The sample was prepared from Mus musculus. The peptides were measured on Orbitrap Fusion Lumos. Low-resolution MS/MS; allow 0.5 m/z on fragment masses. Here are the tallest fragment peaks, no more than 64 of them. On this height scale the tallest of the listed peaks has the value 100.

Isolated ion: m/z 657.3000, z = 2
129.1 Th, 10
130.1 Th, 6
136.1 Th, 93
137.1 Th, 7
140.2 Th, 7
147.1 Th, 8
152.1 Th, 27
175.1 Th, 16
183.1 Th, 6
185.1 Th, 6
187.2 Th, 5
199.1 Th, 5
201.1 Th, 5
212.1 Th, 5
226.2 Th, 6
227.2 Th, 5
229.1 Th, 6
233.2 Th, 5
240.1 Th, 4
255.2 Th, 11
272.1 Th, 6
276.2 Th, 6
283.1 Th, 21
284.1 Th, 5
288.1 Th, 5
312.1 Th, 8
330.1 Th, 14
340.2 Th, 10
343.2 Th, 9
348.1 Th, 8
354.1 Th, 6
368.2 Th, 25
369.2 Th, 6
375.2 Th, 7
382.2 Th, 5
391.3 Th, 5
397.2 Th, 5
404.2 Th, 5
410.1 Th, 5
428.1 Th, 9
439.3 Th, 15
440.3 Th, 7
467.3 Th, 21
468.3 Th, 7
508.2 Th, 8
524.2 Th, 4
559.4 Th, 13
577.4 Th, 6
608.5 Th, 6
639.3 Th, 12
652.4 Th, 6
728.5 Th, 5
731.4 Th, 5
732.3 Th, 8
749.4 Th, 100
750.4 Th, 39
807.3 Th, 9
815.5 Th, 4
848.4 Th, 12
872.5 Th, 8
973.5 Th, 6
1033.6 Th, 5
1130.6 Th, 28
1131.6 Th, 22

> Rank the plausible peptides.
LS[+79.9663]GGAVPSASMTR - 99%

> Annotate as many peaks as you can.
y1 175.1, y2 276.2, y6 652.4, y7 749.4, y8 848.4, y11 1033.6, y7-NH3 732.3, b2-H3PO4 183.1, b3-H3PO4 240.1, b5-H3PO4 368.2, b6-H3PO4 467.3, b5-H3PO4 isotope 369.2, b6-H3PO4 isotope 468.3, y7 isotope 750.4